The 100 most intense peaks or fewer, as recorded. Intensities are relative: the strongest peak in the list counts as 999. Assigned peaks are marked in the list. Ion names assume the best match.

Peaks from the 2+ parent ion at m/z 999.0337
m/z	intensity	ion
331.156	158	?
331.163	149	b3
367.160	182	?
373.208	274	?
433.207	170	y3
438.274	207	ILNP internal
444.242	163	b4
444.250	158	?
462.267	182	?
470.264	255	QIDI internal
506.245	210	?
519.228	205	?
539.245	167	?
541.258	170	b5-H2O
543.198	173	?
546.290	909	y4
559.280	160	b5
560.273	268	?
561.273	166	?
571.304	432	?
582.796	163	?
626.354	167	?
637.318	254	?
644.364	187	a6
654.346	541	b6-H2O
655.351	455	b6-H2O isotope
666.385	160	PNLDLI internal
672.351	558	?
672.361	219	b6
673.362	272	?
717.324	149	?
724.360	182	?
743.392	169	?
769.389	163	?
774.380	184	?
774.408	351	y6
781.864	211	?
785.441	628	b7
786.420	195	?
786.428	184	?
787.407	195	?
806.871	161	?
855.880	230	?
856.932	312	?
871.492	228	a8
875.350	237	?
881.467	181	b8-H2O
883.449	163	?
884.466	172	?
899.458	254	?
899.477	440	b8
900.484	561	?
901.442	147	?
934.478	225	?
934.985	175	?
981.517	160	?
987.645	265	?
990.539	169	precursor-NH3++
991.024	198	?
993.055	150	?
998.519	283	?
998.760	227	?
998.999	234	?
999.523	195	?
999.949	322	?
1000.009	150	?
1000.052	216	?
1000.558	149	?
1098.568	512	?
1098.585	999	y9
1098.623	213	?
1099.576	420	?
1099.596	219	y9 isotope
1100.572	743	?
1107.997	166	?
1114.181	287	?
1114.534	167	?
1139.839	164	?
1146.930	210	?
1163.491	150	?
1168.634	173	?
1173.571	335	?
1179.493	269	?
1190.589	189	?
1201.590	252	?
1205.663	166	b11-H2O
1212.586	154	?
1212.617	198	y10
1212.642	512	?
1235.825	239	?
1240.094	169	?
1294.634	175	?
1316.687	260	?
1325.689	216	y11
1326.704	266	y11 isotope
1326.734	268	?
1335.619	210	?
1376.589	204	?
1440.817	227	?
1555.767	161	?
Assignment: TTQIDILNPNLDLIEER (prob. 0.99)
Modified residues: none | Error: +2.6 ppm | Matched intensity: 31% | Bonds covered: 9 of 16 | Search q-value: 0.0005 | Source protein: Metalloprotease TldD/E C-terminal domain-containing protein (NEF87_003203, A0ABY6HTS7) | Location: 63-79 | Taxon: Candidatus Lokiarchaeum | Residues the ladder does not order: T1-Q3, P9-L11, D12-L13, E15-R17

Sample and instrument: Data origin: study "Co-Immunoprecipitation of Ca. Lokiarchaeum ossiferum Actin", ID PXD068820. The sample was sourced from Candidatus Lokiarchaeum ossiferum. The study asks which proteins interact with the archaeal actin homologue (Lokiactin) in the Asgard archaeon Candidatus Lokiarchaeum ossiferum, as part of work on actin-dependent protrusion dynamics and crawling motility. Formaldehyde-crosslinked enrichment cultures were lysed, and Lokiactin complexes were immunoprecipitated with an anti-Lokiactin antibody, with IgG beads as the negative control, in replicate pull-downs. Recorded for this sample: material: formaldehyde-crosslinked cell lysate; treatment: IgG beads (control); extract: immunoprecipitation, on-bead digest. The sample was digested using trypsin. The measurements were made on timsTOF HT.